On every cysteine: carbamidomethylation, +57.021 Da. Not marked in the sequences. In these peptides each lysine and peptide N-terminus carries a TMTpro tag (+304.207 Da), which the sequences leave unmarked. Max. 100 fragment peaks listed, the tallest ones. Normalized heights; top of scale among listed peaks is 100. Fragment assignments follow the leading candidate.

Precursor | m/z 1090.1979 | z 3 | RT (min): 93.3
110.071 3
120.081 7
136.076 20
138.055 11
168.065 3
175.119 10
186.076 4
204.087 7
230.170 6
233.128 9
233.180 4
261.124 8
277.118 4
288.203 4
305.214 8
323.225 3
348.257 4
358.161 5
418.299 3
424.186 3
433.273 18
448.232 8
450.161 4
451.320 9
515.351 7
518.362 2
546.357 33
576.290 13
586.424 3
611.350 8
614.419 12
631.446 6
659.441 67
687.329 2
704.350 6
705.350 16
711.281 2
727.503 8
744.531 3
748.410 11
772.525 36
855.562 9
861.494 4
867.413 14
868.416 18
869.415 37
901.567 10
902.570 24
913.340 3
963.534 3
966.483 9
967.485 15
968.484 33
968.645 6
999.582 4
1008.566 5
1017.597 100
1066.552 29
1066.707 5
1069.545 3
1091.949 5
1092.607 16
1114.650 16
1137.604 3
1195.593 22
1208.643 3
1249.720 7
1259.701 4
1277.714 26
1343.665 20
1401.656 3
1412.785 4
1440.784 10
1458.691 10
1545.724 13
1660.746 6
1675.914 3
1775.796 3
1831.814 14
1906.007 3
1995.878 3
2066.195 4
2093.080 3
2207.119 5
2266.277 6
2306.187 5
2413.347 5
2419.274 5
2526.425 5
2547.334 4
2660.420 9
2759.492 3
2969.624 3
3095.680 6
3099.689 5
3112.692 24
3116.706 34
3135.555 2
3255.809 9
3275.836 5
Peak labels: 120.081 [imm(F)], 136.076 [imm(Y)], 175.119 [y1+], 288.203 [y2+], 305.214 [whole tag], 358.161 [internal IED], 424.186 [internal PYY], 433.273 [b1+], 448.232 [y3+], 450.161 [internal YGND], 518.362 [a2+], 546.357 [b2+], 576.290 [y4+], 631.446 [a3+], 659.441 [b3+], 687.329 [y5-NH3+], 704.350 [y5+], 744.531 [a4+], 772.525 [b4+], 867.413 [y6+], 901.567 [b5+], 966.483 [y7+]
Peptide matches: {"QLIIEDPYYGNDSDFEVVYQQCLR": "99%"}
Mods: only the fixed ones | Molecular formula: C140[13C]7H219N33[15N]2O47S | Monoisotopic mass: 3267.5719 Da | Precursor error: -0.0 ppm | Measured neutral mass: 3267.572 Da | Residues whose order the peaks leave open: D6-V17

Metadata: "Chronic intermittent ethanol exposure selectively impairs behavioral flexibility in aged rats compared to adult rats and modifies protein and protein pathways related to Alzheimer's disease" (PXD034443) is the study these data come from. Species sampled: Rattus norvegicus. Recorded for this sample: material: hippocampus; time: aged (70 weeks old at start); tmt mix: ethanol gavage and water gavage rats; fraction: 17. Proteolysis was carried out with trypsin. MS used: Q Exactive HF.